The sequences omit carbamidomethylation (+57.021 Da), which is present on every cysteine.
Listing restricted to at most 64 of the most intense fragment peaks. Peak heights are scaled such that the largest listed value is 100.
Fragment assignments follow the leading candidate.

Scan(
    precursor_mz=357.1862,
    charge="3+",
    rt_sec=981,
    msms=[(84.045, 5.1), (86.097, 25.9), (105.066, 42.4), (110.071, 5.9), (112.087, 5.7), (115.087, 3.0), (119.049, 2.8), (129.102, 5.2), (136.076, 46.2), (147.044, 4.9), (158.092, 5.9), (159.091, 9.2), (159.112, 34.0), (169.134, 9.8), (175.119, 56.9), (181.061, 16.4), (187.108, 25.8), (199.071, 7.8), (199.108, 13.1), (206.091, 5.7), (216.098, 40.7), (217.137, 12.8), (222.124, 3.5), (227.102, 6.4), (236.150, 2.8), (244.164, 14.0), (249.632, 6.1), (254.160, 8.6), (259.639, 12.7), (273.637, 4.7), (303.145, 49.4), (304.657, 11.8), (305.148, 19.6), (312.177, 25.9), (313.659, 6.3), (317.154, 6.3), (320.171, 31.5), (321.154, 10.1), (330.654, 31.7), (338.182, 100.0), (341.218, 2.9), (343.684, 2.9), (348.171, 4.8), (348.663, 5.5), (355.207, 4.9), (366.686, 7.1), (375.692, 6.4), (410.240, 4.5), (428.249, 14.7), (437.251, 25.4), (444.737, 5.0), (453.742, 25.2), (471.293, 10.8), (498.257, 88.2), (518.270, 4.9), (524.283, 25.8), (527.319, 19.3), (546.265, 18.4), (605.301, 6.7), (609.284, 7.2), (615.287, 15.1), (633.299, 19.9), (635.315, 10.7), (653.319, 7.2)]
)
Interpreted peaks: y1 +R (175.119), y2 +Y (338.182), y3 +V (437.251), y4 +S (524.283), y5 +E (653.319), y6²⁺ +P (375.692), y7²⁺ +R (453.742), b2 +YR (320.171), b4 +PE (546.265), b4²⁺ (273.637), b5 +S (633.299), b5²⁺ (317.154), b6²⁺ +V (366.686), y1-NH3 (158.092), y2-NH3 (321.154), y5-H2O (635.315), y7-H2O²⁺ (444.737), b2-NH3 (303.145), b5-H2O (615.287), a4 (518.270), a5 (605.301), SV-CO internal (159.112), SV internal (187.108), PE-CO internal (199.108), PE internal (227.102), RP internal (254.160), E-H2O immonium (84.045), R-NH3 immonium (112.087), Y immonium (136.076)
Rank 1: YRPESVYR, confident
Modified residues: none; Chemical formula: C48H72N14O14; Explained intensity: 54%; Bonds covered: 7 of 7; Observed mass: 1068.537 Da

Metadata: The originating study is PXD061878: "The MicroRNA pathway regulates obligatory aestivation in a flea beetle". The specimen is from Psylliodes chrysocephalus. The study asks whether the microRNA pathway regulates obligatory summer dormancy (aestivation) in the cabbage stem flea beetle. Female adults fed dsRNA against Dicer-1 and Drosha, or control dsRNA against GFP, were sampled before aestivation (5 days) and during aestivation (15 days), with controls also at 30 days. Whole-body proteomes were compared by label-free quantification. Conditions of this sample: material: whole body, adult females (pool of 4). Enzyme: trypsin. Note that the data were acquired on Q Exactive with HCD fragmentation.